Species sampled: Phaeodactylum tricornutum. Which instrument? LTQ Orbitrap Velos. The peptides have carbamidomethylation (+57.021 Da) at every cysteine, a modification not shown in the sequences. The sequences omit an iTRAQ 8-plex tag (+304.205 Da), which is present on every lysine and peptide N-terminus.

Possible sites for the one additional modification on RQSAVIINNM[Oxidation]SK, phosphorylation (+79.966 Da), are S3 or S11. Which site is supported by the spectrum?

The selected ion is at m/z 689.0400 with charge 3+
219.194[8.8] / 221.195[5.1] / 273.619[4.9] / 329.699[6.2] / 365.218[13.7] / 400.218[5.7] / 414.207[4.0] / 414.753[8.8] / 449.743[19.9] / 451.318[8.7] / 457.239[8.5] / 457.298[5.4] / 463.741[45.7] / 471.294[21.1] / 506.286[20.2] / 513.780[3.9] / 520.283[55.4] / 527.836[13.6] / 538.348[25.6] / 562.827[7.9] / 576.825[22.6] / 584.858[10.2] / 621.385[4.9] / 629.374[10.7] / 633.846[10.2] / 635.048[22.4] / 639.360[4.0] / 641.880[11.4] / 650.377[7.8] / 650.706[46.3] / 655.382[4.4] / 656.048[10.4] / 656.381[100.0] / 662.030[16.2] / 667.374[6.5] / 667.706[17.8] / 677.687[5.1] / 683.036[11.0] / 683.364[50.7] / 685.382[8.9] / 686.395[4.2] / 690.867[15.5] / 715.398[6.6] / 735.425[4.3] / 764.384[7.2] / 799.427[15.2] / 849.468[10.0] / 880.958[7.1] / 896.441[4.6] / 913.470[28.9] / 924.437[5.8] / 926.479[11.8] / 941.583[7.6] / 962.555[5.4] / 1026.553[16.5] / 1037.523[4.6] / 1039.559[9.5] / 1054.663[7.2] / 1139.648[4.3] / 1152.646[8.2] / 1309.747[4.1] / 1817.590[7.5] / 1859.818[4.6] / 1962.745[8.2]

The site is S3, that is, RQS[Phospho]AVIINNM[Oxidation]SK. ion(s): b5 2+ at 463.741, b6 2+ at 520.283 and y5 at 913.470 | fits: S3 | does not fit: S11.

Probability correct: 99%
Explained peaks: y1 +K (451.318), y2 +S (538.348), y3 +M[Oxidation] (685.382), y4 +N (799.427), y4 2+ (400.218), y5 +N (913.470), y5 2+ (457.239), y6 +I (1026.553), y6 2+ (513.780), y7 +I (1139.648), y9 +AV (1309.747), y9 2+ (655.382), b4 2+ (414.207), b5 +V (926.479), b5 2+ (463.741), b6 +I (1039.559), b6 2+ (520.283), b7 +I (1152.646), b7 2+ (576.825), b8 2+ +N (633.846), b9 2+ +N (690.867), b10 2+ +M[Oxidation] (764.384), y3-CH4SO (621.385), y3-H2O (667.374), y4-CH4SO (735.425), y5-CH4SO (849.468), y5-NH3 (896.441), y6-CH4SO (962.555), b3-H3PO4 2+ (329.699), b4-H3PO4 2+ (365.218), b5-H3PO4 2+ (414.753), b6-H3PO4 (941.583), b6-H3PO4 2+ (471.294), b7-H3PO4 (1054.663), b7-H3PO4 2+ (527.836), b8-H3PO4 2+ (584.858), b9-H3PO4 2+ (641.880), b10-H3PO4 2+ (715.398), precursor-H3PO4 3+ (656.381), precursor-CH4SO 3+ (667.706), precursor-H2O 3+ (683.036), precursor-NH3 3+ (683.364), y3 13C (686.395)